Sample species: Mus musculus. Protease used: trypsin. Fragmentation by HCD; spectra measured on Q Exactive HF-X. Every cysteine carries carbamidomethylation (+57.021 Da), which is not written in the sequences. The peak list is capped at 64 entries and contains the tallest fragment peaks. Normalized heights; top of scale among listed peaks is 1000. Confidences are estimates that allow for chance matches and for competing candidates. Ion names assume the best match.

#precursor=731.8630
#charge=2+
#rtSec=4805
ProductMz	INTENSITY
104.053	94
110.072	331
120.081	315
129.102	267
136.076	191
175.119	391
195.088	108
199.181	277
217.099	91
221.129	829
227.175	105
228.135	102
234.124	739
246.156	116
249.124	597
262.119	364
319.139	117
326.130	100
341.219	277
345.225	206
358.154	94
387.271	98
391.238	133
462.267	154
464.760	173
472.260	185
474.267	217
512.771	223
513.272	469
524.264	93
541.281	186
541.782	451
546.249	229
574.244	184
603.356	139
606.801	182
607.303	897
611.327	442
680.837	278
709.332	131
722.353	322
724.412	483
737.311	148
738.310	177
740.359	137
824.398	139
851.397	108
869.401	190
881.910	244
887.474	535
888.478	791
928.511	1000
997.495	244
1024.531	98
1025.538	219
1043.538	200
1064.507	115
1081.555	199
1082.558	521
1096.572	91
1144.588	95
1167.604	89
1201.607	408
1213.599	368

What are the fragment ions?
175.12 = y1; 387.27 = y3; 928.51 = y8; 464.76 = y8^2+; 1043.54 = y9; 1144.59 = y10; 1201.61 = y11; 262.12 = b2; 319.14 = b3; 513.27 = y9-H2O^2+; 234.12 = a2; 120.08 = imm. F

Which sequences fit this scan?
NFGTDPEVTDLVR
ID confidence: 0.99

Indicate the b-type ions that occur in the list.
b2 and b3.

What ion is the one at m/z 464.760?
The annotation at m/z 464.760 is y8^2+, which stands for the last 8 residues (PEVTDLVR), charge 2+.

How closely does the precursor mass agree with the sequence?
The expected m/z is 731.8623, making the error +1.0 ppm.

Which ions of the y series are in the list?
y1, y3, y8, y9, y10 and y11.